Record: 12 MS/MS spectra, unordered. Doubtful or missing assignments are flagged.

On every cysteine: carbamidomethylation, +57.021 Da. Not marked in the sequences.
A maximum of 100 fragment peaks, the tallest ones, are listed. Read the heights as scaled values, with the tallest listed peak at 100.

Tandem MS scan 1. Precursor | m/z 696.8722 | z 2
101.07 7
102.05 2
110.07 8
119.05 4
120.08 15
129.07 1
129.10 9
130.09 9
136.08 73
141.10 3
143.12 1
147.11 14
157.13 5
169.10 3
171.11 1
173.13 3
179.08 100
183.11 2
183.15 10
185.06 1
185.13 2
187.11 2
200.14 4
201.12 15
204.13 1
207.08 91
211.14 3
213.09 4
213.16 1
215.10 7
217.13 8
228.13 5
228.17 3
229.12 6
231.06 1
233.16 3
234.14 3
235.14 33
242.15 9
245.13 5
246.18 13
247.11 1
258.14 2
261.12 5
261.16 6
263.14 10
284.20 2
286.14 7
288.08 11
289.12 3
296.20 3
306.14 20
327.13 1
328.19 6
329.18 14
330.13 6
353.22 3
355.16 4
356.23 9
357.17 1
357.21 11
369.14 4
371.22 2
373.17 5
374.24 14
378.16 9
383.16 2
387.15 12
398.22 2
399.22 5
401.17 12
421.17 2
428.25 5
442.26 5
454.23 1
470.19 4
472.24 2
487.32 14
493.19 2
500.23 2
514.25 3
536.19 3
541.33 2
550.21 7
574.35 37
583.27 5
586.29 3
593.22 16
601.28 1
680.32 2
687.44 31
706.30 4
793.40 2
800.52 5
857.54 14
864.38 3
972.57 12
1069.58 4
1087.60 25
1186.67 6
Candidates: {"(carb)-YVDDGLISLQVK": "99%"}
Peak identities:
101.07	imm. Q
129.10	y1-H2O
130.09	y1-NH3
136.08	imm. Y
143.12	int. GL-CO
147.11	y1
171.11	int. GL
173.13	int. IS-CO
179.08	a1
183.11	int. IS-H2O
187.11	int. VD-CO
200.14	int. QV-CO
201.12	int. IS
207.08	b1
215.10	int. VD
228.13	int. QV
228.17	y2-H2O
231.06	int. DD
242.15	int. LQ
246.18	y2
284.20	int. GLI
286.14	int. DGL
288.08	int. DDG
306.14	b2
329.18	int. SLQ
330.13	int. VDD
356.23	y3-H2O
357.21	y3-NH3
374.24	y3
387.15	int. VDDG
399.22	int. DGLI
401.17	int. DDGL
421.17	b3
428.25	int. SLQV
442.26	int. ISLQ
487.32	y4
536.19	b4
574.35	y5
593.22	b5
687.44	y6
706.30	b6
800.52	y7
857.54	y8
972.57	y9
1069.58	y10-H2O
1087.60	y10
1186.67	y11

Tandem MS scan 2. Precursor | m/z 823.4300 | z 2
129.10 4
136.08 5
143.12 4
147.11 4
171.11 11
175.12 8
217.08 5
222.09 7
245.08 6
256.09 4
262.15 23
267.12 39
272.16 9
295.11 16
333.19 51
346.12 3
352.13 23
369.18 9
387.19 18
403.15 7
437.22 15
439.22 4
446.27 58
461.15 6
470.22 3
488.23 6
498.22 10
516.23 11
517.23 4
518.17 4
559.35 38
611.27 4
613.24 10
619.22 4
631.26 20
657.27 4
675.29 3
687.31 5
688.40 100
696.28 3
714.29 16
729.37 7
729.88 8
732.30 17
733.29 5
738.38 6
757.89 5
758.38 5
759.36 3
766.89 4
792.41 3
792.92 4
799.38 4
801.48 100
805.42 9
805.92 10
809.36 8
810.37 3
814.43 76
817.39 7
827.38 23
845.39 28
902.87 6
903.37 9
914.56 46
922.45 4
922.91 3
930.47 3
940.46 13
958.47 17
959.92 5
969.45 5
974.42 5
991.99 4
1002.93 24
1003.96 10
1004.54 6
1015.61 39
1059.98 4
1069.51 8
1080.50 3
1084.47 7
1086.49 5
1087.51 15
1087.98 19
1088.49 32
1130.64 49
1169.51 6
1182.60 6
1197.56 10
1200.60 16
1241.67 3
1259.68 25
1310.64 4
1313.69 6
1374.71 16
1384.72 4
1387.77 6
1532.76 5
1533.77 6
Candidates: {"LGTDEDTLIEILASR": "99%"}
Peak identities:
143.12	a2
171.11	b2
175.12	y1
217.08	int. TD
245.08	int. DE
262.15	y2
272.16	b3
333.19	y3
346.12	int. TDE
369.18	b4-H2O
387.19	b4
403.15	int. GTDE
446.27	y4
461.15	int. TDED
488.23	a5
498.22	b5-H2O
516.23	b5
559.35	y5
613.24	b6-H2O
631.26	b6
688.40	y6
714.29	b7-H2O
729.37	y13-H2O++
729.88	y13-H2O++ M+1
732.30	b7
738.38	y13++
757.89	y14-H2O++
758.38	y14-NH3++
766.89	y14++
801.48	y7
814.43	parent-H2O++
817.39	a8
827.38	b8-H2O
845.39	b8
914.56	y8
940.46	b9-H2O
958.47	b9
1015.61	y9
1069.51	b10-H2O
1087.51	b10
1130.64	y10
1182.60	b11-H2O
1200.60	b11
1241.67	y11-H2O
1259.68	y11
1313.69	b12
1374.71	y12
1384.72	b13

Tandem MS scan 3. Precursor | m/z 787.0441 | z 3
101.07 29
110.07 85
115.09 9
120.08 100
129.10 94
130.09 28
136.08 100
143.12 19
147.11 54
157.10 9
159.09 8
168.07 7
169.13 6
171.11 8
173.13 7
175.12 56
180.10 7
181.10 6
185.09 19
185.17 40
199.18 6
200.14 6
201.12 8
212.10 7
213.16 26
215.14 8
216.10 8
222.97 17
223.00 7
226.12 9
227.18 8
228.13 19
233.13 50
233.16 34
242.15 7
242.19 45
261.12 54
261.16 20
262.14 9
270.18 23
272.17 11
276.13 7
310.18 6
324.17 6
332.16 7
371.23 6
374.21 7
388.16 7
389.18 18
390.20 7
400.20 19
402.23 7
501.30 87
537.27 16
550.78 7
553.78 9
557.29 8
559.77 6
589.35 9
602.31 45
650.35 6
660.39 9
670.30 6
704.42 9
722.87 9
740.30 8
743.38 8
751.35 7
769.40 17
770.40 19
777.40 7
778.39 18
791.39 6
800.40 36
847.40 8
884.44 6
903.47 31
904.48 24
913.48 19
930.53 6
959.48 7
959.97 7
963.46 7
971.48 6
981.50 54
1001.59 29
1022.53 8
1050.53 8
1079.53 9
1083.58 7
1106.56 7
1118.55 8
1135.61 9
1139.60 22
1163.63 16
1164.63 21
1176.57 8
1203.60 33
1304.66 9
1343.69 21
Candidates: {"YPYQSFQTPQHPSFLFQDK via the M+1 peak": "85%"}
Peak identities:
101.07	imm. Q
110.07	imm. H
120.08	imm. F
129.10	y1-H2O
130.09	y1-NH3
136.08	imm. Y
147.11	y1
233.13	a2
261.12	b2
262.14	y2
332.16	int. PSF
389.18	int. PYQ
390.20	y3
537.27	y4
550.78	y9-H2O++
650.35	y5
722.87	y12++
778.39	y13-NH3++
884.44	y7
981.50	y8
1118.55	y9
1343.69	y11

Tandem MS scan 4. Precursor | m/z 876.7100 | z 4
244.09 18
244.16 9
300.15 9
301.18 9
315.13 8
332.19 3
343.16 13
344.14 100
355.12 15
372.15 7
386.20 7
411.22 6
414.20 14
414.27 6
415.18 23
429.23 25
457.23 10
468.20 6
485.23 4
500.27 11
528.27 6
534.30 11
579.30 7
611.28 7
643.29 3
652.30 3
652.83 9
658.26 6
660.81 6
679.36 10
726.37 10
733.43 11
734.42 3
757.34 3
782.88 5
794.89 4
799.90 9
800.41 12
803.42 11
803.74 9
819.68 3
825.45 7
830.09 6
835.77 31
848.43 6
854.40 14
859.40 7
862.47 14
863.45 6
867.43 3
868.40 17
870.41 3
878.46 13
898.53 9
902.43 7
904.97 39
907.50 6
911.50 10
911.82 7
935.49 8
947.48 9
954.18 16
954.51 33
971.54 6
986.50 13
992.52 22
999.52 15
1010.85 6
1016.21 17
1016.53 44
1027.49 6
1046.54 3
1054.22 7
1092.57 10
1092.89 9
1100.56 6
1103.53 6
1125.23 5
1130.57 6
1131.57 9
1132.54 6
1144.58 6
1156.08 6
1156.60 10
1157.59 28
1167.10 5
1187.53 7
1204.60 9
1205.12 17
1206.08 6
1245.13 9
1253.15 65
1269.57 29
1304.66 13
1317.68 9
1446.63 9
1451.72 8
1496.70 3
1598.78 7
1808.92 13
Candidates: {"IDDIADGAVKPPPNKYPIFFFGTHETAFLGPK via the M+1 peak": "70%", "IDDIADGAVKPPPN(deam)KYPIFFFGTHETAFLGPK": "15%"}
Deamidation and a 13C precursor both add about 1 Da.
Peak identities (first sequence):
244.09	int. ADG
244.16	y2
300.15	int. DIA
301.18	y3
315.13	int. ADGA
343.16	int. DGAV
344.14	b3
414.27	y4
415.18	int. DDIA
429.23	a4
457.23	b4
500.27	y9++
528.27	b5
534.30	int. PPPNK
579.30	y11++
643.29	b6
652.83	y12++
726.37	y13++
733.43	y7
799.90	y14++
803.42	y21+++
835.77	y22+++
862.47	y8
870.41	b9
878.46	y23+++
904.97	y16++
911.50	y24+++
954.18	y26+++
954.51	y26+++ M+1
986.50	y17++
992.52	y27+++
999.52	y9
1016.21	y28+++
1100.56	y10
1130.57	y31+++
1156.08	y20++
1157.59	y11
1204.60	y21++
1253.15	y22++
1304.66	y12
1451.72	y13
1598.78	y14
1808.92	y16

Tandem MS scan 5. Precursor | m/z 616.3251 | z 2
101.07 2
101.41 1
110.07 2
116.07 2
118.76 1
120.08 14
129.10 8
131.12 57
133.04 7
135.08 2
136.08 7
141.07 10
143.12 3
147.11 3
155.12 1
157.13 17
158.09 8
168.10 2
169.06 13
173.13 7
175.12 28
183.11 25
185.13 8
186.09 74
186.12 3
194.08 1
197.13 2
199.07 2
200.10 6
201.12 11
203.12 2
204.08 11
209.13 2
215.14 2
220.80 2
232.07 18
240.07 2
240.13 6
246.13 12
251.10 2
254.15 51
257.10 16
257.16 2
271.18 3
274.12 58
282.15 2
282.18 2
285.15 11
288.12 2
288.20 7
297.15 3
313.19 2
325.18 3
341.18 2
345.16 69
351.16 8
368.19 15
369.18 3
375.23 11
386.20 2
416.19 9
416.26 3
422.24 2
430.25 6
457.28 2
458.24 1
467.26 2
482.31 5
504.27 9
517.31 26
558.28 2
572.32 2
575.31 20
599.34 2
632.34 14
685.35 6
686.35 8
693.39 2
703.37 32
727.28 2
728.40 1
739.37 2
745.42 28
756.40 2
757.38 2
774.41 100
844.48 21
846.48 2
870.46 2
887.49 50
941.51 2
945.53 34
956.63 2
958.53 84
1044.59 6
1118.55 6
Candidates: {"LCAIAQAESLR": "99%"}
Peak identities:
101.07	imm. Q
133.04	imm. C(cam)
157.13	int. AI-CO
158.09	y1-NH3
173.13	int. SL-CO
175.12	y1
183.11	int. SL-H2O
185.13	int. AI
200.10	int. AQ
201.12	int. SL
204.08	int. CA-CO
232.07	int. CA
246.13	a2
271.18	y2-NH3
274.12	b2
288.12	int. AES
288.20	y2
313.19	int. IAQ
345.16	b3
375.23	y3
416.19	int. CAIA
430.25	a4
458.24	b4
504.27	y4
575.31	y5
685.35	y6-H2O
686.35	y6-NH3
703.37	y6
756.40	y7-H2O
757.38	y7-NH3
774.41	y7
870.46	y8-NH3
887.49	y8
941.51	y9-NH3
958.53	y9
1118.55	y10

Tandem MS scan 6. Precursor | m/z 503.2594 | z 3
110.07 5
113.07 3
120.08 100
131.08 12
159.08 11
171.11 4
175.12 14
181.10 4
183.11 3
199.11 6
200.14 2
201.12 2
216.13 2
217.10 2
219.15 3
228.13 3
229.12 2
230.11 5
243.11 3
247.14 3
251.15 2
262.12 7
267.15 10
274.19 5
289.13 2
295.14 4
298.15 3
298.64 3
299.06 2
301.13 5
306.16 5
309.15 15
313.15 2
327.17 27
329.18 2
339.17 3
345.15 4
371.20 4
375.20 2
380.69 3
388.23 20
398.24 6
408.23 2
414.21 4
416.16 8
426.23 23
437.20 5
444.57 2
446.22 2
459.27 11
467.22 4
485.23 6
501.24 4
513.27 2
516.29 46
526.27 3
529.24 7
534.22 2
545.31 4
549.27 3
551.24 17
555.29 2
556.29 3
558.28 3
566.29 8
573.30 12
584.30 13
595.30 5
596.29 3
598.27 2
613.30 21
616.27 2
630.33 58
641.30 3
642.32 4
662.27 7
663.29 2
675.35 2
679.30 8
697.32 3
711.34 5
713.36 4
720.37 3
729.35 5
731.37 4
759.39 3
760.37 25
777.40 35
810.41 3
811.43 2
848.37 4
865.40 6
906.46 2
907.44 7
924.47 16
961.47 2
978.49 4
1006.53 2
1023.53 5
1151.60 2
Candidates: {"ASPTQVFFNGANVR": "99%"}
Peak identities:
120.08	imm. F
131.08	a2
159.08	b2
171.11	int. PT-CO
175.12	y1
181.10	int. PT-H2O
199.11	int. PT
219.15	int. VF-CO
228.13	a3
230.11	int. TQ
243.11	int. NGA
247.14	int. VF
262.12	int. FN
267.15	int. FF-CO
274.19	y2
295.14	int. FF
309.15	int. PTQ-H2O
327.17	int. PTQ
329.18	int. TQV
339.17	b4-H2O
371.20	y3-NH3
375.20	int. QVF
380.69	y7-NH3++
388.23	y3
426.23	int. PTQV
459.27	y4
467.22	b5-H2O
485.23	b5
516.29	y5
566.29	b6-H2O
573.30	int. PTQVF
584.30	b6
613.30	y6-NH3
630.33	y6
675.35	y12++
713.36	b7-H2O
720.37	int. PTQVFF
731.37	b7
760.37	y7-NH3
777.40	y7
907.44	y8-NH3
924.47	y8
1023.53	y9
1151.60	y10

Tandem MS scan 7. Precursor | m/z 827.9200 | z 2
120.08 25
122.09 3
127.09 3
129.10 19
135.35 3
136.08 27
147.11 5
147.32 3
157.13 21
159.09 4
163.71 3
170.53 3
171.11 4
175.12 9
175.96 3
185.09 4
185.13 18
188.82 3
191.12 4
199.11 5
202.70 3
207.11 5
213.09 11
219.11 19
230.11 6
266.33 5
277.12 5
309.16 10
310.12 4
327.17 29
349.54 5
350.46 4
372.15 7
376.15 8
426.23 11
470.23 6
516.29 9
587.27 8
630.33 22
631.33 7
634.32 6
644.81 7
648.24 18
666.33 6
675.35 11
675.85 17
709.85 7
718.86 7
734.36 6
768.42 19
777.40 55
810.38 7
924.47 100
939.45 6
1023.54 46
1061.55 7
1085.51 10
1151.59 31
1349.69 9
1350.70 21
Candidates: {"FASPTQVFFNGANVR": "99%"}
Peak identities:
120.08	imm. F
171.11	int. PT-CO
175.12	y1
185.09	int. SP
191.12	a2
199.11	int. PT
219.11	b2
230.11	int. TQ
309.16	int. PTQ-H2O
327.17	int. PTQ
426.23	int. PTQV
516.29	y5
630.33	y6
675.35	y12++
675.85	y12++ M+1
709.85	y13-H2O++
777.40	y7
924.47	y8
1023.54	y9
1151.59	y10
1349.69	y12

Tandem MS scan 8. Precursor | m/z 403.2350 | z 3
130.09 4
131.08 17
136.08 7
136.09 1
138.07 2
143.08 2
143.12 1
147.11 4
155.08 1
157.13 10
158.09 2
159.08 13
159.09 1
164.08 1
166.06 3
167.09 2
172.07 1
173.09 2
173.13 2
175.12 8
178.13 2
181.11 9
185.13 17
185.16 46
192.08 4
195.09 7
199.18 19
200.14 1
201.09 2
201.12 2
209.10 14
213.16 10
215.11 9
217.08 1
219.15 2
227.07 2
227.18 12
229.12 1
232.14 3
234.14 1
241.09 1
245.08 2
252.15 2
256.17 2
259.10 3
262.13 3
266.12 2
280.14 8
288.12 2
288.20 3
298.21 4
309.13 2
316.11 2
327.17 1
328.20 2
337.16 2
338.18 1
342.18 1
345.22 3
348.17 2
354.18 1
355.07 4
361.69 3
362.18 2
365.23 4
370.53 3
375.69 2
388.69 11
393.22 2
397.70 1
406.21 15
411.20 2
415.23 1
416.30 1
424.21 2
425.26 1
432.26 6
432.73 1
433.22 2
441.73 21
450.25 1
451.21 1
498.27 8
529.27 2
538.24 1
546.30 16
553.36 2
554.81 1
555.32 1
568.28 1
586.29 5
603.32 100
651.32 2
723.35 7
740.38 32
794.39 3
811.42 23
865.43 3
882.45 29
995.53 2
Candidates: {"VLIAAHGNSLRG": "99%"}
Peak identities:
143.08	int. AA
157.13	int. IA-CO
167.09	int. HG-CO
172.07	int. GN
173.13	int. SL-CO
181.11	int. AH-CO
185.13	int. IA
185.16	a2
195.09	int. HG
199.18	int. LI-CO
201.12	int. SL
209.10	int. AH
213.16	b2
215.11	y2-NH3
227.18	int. LI
232.14	y2
241.09	int. GNS-H2O
256.17	int. IAA
259.10	int. GNS
266.12	int. AHG
280.14	int. AAH
298.21	int. LIA
309.13	int. HGN
328.20	y3-NH3
337.16	int. AAHG
345.22	y3
361.69	y7-H2O++
362.18	y7-NH3++
393.22	int. IAAH
397.70	y8-NH3++
406.21	y8++
415.23	y4-NH3
432.26	y4
432.73	y9-H2O++
433.22	y9-NH3++
441.73	y9++
498.27	y10++
529.27	y5-NH3
546.30	y5
554.81	y11++
555.32	y11++ M+1
586.29	y6-NH3
603.32	y6
723.35	y7-NH3
740.38	y7
794.39	y8-NH3
811.42	y8
865.43	y9-NH3
882.45	y9
995.53	y10

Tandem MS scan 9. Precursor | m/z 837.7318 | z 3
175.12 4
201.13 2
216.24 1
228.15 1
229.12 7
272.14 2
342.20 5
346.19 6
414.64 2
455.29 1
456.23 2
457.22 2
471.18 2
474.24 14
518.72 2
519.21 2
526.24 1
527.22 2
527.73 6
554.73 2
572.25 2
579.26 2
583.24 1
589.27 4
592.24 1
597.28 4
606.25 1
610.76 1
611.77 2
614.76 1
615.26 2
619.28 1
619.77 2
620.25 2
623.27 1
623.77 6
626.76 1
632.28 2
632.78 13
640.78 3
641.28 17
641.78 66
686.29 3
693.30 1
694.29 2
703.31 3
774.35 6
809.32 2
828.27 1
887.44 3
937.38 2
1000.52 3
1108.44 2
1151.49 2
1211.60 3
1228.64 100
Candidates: {"YSCVGVFQQGRVEILANDQGNR via the M+1 peak": "50%", "YSCVGVFQQ(deam)GRVEILANDQGNR": "20%", "YSCVGVFQ(deam)QGRVEILANDQGNR": "20%"}
Peak identities (first sequence):
175.12	y1
201.13	int. VE-CO
229.12	int. VE
272.14	y2-NH3
342.20	int. VEI
346.19	y3
455.29	int. VEIL
456.23	y4-H2O
457.22	y4-NH3
474.24	y4
572.25	y5-NH3
589.27	y5
686.29	y6-NH3
703.31	y6
774.35	y7
887.44	y8
1000.52	y9
1211.60	y11-NH3
1228.64	y11

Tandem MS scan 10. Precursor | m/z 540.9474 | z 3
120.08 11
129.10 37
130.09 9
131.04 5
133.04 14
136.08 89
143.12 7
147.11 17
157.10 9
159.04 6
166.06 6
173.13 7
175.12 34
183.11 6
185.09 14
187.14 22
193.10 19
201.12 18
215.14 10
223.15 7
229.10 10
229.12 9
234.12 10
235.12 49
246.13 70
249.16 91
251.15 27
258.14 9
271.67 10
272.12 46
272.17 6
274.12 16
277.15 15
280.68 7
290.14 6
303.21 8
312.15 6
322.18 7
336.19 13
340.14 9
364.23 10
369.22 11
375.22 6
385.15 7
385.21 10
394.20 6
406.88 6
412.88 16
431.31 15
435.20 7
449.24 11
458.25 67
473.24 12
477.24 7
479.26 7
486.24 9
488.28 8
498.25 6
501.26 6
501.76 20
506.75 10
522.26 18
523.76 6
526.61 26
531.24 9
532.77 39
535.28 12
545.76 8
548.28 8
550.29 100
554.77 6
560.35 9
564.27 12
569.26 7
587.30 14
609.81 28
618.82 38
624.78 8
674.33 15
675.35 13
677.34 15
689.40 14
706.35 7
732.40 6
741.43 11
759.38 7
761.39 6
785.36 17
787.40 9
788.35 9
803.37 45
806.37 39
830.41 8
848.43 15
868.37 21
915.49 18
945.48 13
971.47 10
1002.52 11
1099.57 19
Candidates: {"(carb)-DLLHPSPEEEKRK": "99%"}
Peak identities:
129.10	y1-H2O
130.09	y1-NH3
131.04	a1
147.11	y1
159.04	b1
271.67	y4-H2O++
272.12	b2
280.68	y4++
303.21	y2
336.19	y5-H2O++
364.23	int. LLH
385.21	b3
412.88	y10+++
431.31	y3
449.24	y7-H2O++
458.25	y7++
501.76	y8++
522.26	b4
531.24	b9++
535.28	parent-NH3+++
550.29	y9++
560.35	y4
609.81	y10-H2O++
618.82	y10++
689.40	y5
706.35	b6
915.49	y7
1002.52	y8
1099.57	y9

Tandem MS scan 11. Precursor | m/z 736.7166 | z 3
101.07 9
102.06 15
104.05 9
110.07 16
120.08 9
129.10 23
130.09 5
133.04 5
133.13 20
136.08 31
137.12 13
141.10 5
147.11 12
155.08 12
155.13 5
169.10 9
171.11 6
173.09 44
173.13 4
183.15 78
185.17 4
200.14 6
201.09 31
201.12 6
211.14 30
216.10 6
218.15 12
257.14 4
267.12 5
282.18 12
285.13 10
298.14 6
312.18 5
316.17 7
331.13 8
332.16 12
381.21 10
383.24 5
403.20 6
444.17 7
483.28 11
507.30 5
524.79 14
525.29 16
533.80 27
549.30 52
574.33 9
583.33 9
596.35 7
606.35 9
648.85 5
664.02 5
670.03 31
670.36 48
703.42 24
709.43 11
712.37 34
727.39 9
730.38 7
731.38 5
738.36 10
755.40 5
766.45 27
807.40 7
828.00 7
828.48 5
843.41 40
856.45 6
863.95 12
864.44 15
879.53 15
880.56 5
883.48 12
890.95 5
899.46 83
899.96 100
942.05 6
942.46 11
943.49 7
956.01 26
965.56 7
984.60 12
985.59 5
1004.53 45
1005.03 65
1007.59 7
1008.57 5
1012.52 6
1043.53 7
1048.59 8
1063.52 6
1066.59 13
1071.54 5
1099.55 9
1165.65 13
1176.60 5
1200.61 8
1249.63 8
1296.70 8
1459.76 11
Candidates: {"AEPIAIRPTSETVMYPAYAK": "99%"}
Peak identities:
102.06	imm. E
104.05	imm. M
129.10	y1-H2O
130.09	y1-NH3
136.08	imm. Y
147.11	y1
173.09	a2
200.14	y2-H2O
201.09	b2
201.12	y2-NH3
218.15	y2
282.18	int. PIA
298.14	b3
332.16	int. YPA
381.21	y3
403.20	int. PAYA
549.30	y5
670.03	y18+++
670.36	y18+++ M+1
712.37	y6
807.40	y14++
843.41	y7
863.95	y15++
864.44	y15++ M+1
890.95	y16-NH3++
899.46	y16++
899.96	y16++ M+1
956.01	y17++
1004.53	y18++
1005.03	y18++ M+1

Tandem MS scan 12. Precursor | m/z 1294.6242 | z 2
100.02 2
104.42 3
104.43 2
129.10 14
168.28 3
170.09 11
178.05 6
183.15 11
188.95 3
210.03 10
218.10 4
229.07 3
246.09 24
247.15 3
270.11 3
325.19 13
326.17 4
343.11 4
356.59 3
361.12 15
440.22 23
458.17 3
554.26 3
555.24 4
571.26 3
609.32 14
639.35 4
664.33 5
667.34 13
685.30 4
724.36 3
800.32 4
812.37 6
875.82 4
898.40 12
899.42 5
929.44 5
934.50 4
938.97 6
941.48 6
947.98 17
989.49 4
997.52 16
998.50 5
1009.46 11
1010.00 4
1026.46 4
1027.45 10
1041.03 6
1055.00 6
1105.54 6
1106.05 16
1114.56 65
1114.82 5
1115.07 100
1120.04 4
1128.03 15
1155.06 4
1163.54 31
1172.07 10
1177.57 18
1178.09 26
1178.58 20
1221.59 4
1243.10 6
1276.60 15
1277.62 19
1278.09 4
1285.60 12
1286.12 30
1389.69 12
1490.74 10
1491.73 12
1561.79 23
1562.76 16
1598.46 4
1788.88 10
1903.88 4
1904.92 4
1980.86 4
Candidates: {"NMDPLNDNIATLLHQSSDKFVSE": "99%"}
Peak identities:
218.10	a2
229.07	b2-NH3
246.09	b2
325.19	int. PLN
326.17	int. DPL
343.11	b3-H2O
361.12	b3
440.22	int. DPLN
458.17	b4
554.26	int. PLNDN
571.26	b5
609.32	y5
667.34	int. PLNDNI
685.30	b6
724.36	y6
800.32	b7
898.40	y8
1009.46	y9-NH3
1026.46	y9
1027.45	b9
1105.54	y20-H2O++
1106.05	y20-NH3++
1114.56	y20++
1115.07	y20++ M+1
1128.03	b20++
1163.54	y10
1172.07	y21++
1177.57	b21++
1276.60	y11
1285.60	parent-H2O++
1286.12	parent-NH3++
1389.69	y12
1490.74	y13
1491.73	y13 M+1
1561.79	y14
1562.76	b14
1788.88	y16

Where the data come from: Sample organism: Homo sapiens. Fragmentation technique: HCD.